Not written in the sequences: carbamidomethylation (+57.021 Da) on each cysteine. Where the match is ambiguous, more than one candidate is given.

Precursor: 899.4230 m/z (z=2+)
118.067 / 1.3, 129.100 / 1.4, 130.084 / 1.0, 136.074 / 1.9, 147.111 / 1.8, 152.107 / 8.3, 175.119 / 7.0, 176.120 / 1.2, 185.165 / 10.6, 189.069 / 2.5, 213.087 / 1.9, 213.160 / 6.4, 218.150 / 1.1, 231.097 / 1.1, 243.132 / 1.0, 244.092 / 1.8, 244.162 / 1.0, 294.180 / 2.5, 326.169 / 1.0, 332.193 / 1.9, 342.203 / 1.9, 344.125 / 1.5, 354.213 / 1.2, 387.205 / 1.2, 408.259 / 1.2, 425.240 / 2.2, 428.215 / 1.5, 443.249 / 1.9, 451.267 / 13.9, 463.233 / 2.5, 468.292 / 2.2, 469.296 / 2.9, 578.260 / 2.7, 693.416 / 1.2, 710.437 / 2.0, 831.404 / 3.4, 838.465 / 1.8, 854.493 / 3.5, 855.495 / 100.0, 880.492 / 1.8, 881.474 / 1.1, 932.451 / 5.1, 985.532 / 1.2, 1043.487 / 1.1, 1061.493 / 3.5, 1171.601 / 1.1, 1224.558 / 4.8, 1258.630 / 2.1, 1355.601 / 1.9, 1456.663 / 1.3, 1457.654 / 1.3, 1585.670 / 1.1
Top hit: VIETMYETGK[+68.0262]DMNAK
Match probability: 0.99
Modified residues: crotonylation on K10 | Elemental formula: C77H124N18O27S2 | Calculated monoisotopic mass: 1796.8325 Da | Precursor mass error: -0.6 ppm | Intensity explained: 25% | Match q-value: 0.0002 | Measured neutral mass: 1796.831 Da | Residues whose order the peaks leave open: V1-I2, G9-K10
Marked peaks:
- 129.100: y1-18
- 130.084: y1-17
- 136.074: imm(Y)
- 147.111: y1
- 185.165: a2
- 213.160: b2
- 218.150: y2
- 332.193: y3
- 342.203: b3
- 425.240: b4-18
- 443.249: b4
- 463.233: y4
- 578.260: y5
- 831.404: y7
- 932.451: y8
- 1043.487: y9-18
- 1061.493: y9
- 1224.558: y10
- 1355.601: y11

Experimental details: Taxon: Escherichia coli. The digest was prepared with trypsin. Fragmentation: HCD; instrument: Q Exactive.